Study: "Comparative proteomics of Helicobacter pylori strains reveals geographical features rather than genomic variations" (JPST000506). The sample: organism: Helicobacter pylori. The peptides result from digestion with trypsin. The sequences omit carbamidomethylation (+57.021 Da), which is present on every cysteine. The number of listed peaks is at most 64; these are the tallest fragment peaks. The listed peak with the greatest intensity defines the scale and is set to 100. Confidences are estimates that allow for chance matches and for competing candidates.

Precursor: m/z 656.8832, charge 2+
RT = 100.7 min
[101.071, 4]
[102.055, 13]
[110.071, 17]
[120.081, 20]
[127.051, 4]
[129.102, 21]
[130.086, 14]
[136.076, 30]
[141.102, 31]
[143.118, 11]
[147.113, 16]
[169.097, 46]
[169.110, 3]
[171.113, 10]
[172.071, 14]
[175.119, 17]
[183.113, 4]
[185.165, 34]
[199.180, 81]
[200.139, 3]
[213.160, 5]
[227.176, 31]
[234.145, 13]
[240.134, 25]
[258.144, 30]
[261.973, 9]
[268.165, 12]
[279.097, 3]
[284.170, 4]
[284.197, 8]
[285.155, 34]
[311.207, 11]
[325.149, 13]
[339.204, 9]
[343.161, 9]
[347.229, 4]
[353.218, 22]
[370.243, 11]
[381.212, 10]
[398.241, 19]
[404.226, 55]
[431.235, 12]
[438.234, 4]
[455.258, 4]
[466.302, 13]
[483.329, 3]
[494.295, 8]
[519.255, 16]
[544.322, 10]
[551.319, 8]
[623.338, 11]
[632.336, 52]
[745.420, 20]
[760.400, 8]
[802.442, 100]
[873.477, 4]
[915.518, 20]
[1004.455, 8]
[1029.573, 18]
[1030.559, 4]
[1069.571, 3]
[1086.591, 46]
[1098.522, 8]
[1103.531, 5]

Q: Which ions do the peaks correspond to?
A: 143.12 is internal-LG-28 | 171.11 is internal-LG | 172.07 is internal-GN | 175.12 is y1 | 199.18 is a2 | 227.18 is b2 | 284.20 is b3 | 285.16 is internal-LGN | 370.24 is a4 | 381.21 is b4-17 | 398.24 is b4 | 404.23 is y4 | 494.30 is b5-17 | 519.26 is y5 | 551.32 is b6-17 | 632.34 is y6 | 745.42 is y7 | 802.44 is y8 | 915.52 is y9 | 1029.57 is y10 | 1069.57 is y11-17 | 1086.59 is y11

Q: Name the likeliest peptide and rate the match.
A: LLGNLGIIDGTAR (prob. 99%)
Probable co-eluting peptide: APAVLGNNEVDEHFELSK/3 at m/z 656.99, with 147.11 is y1 | 169.10 is b2 | 234.15 is y2 | 240.13 is b3 | 339.20 is b4 | 347.23 is y3 | 623.34 is y5 | 760.40 is y6 | 1103.53 is y9